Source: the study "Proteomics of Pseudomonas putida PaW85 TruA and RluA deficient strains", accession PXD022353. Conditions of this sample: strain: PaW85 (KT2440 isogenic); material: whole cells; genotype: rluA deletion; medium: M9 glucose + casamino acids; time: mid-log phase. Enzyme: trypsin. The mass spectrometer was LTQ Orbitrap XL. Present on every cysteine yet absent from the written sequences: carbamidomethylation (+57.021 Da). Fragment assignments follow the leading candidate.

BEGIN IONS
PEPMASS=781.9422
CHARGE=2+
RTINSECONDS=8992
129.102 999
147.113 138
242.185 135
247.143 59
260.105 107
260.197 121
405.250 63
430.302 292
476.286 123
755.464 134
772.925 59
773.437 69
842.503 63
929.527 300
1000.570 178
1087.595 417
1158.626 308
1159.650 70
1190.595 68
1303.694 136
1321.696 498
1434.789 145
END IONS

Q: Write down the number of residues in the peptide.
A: Length: 15 residues.

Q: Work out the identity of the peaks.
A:
129.102	y1-H2O+
147.113	y1+
242.185	b2+
260.197	y2+
405.250	b3+
430.302	y4+
476.286	b4+
755.464	y7+
773.437	parent-NH3++
842.503	y8+
929.527	y9+
1000.570	y10+
1087.595	y11+
1158.626	y12+
1190.595	b12+
1303.694	b13+
1321.696	y13+
1434.789	y14+

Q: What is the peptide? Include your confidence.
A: KLYASASSPLDGLIK
Reliability: almost certain
Next best: n/a

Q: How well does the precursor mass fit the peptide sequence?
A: We calculate m/z 781.9431, so the error is -1.1 ppm.

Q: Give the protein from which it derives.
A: Thiazole synthase (thiG, Q88CS6), residues 256 to 270.